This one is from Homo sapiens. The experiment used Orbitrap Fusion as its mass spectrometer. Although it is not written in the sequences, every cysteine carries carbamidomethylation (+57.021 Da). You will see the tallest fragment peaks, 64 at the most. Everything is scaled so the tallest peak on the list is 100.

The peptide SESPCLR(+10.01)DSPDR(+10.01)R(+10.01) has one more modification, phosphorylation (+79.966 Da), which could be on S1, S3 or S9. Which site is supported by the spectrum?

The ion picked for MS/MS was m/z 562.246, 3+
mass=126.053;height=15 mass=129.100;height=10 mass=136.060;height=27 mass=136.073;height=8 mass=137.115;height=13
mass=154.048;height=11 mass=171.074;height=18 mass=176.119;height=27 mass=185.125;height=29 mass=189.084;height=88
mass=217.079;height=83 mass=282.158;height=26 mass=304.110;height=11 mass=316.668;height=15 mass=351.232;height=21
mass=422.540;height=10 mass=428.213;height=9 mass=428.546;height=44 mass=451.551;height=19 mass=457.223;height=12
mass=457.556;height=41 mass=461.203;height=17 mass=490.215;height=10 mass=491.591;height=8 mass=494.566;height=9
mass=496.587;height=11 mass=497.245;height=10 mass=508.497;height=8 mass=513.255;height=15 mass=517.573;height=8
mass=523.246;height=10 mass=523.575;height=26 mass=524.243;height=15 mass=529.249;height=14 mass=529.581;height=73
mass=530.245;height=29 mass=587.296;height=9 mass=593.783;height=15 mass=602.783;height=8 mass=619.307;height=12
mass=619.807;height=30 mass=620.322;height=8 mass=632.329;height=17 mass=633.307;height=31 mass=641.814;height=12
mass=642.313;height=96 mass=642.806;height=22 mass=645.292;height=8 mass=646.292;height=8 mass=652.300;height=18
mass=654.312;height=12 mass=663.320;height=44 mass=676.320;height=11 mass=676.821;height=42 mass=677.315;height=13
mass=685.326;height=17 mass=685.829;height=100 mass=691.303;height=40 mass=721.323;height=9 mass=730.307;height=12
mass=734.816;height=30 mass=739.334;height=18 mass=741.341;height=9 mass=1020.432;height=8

Agreement with b3 at 304.110, y10^2+ at 691.303 and y5 at 730.307 is found for S9 but not for S3. For b2 at 217.079, y10^2+ at 691.303 and y11^2+ at 734.816, S9 gives a match and placement on S1 gives none. Result: site S9, SESPCLR(+10.01)DS(+79.97)PDR(+10.01)R(+10.01).

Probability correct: 0.99
Marked peaks: 685.83 -> y11-H3PO4^2+; 642.31 -> y10-H3PO4^2+; 189.08 -> a2; 217.08 -> b2; 529.58 -> precursor-H3PO4^3+; 691.30 -> y10^2+; 734.82 -> y11^2+; 185.13 -> y1; 176.12 -> y2^2+; 282.16 -> y4^2+; 642.81 -> y10-H3PO4^2+ M+1; 351.23 -> y2; 652.30 -> internal PCLR(+10.01)D; 461.20 -> y10^3+; 632.33 -> y5-H3PO4; 316.67 -> y5-H3PO4^2+; 730.31 -> y5; 304.11 -> b3; 490.22 -> y11^3+